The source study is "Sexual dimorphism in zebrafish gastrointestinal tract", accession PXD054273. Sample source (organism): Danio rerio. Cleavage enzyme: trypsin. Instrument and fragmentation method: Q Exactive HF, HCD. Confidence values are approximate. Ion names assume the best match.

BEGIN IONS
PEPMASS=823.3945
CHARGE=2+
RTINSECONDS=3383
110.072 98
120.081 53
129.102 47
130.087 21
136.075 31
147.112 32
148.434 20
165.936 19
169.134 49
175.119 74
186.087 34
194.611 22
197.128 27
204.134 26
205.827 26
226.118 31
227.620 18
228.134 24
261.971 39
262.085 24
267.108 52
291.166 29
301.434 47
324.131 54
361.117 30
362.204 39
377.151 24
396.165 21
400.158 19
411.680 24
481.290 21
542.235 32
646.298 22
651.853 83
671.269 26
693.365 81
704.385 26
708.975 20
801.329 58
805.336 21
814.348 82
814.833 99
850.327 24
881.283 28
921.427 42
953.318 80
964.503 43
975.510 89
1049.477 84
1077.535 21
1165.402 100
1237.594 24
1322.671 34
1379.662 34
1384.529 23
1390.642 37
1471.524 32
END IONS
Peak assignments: 147.112 y1, 204.134 y2, 291.166 y3, 975.510 y9, 1237.594 y11, 1379.662 y13, 267.108 b2, 671.269 b6, 129.102 y1-H2O, 130.087 y1-NH3, 646.298 y6-NH3, 110.072 H immonium, 120.081 F immonium
Suggested sequence: HEAAFDNVVSD[Carbamidomethyl]LSGK
Conf.: very weak